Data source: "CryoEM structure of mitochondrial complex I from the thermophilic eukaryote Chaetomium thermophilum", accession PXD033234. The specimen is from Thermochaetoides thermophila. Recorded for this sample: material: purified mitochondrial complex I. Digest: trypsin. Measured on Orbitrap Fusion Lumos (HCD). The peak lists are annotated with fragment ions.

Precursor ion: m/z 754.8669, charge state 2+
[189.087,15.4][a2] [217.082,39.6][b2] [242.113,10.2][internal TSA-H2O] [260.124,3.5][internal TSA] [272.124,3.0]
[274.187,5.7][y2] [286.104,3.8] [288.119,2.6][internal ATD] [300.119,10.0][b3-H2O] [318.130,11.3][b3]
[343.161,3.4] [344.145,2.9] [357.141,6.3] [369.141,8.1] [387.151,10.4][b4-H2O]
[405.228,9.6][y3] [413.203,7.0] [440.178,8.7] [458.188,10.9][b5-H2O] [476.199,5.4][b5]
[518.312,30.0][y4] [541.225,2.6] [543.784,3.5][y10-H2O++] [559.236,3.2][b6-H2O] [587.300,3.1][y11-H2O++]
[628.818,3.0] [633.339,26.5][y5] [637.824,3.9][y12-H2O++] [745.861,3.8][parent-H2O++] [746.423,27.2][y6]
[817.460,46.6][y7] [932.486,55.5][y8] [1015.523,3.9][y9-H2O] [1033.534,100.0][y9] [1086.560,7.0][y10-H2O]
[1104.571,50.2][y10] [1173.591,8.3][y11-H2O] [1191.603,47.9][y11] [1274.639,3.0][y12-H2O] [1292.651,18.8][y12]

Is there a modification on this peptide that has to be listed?
No, none to report.

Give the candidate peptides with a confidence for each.
- TDTSATDALDLMVR: 99%

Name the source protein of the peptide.
Putative 40S ribosomal protein (CTHT_0018890, G0S2Y0, Chaetomium thermophilum), residues 162 to 175.